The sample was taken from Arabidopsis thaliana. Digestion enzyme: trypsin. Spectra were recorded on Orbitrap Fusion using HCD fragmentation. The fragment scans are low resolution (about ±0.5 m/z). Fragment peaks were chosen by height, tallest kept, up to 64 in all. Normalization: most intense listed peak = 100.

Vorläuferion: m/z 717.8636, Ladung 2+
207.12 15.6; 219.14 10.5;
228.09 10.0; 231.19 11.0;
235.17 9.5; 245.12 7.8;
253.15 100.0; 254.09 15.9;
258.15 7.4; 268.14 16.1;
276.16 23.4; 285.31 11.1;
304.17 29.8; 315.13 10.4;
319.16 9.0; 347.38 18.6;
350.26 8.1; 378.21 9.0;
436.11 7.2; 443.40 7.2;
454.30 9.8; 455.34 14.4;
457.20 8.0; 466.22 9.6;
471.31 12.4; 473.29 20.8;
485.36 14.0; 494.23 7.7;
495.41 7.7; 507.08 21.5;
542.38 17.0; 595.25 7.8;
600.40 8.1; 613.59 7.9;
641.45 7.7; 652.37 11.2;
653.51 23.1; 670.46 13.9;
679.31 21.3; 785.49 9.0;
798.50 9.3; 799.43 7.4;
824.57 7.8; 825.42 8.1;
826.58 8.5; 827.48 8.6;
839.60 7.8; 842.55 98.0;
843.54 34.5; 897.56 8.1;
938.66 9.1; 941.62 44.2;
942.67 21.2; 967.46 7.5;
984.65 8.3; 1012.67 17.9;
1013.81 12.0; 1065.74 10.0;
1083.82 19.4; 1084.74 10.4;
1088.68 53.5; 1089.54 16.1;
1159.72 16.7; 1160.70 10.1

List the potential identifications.
VSVGQAQDGIGAVSF [99%]

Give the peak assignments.
235.17 = y2-H2O+ | 253.15 = y2+ | 258.15 = a3+ | 268.14 = b3-H2O+ | 443.40 = a5+ | 454.30 = b5-NH3+ | 471.31 = b5+ | 542.38 = b6+ | 652.37 = b7-H2O+ | 653.51 = b7-NH3+ | 670.46 = b7+ | 785.49 = b8+ | 824.57 = b9-H2O+ | 825.42 = b9-NH3+ | 842.55 = b9+ | 843.54 = b9+ 13C | 1012.67 = b11+ | 1013.81 = b11+ 13C | 1065.74 = b12-H2O+ | 1083.82 = b12+ | 1084.74 = b12+ 13C

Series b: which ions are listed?
b5, b6, b7, b8, b9, b11 and b12.

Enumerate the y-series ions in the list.
y2.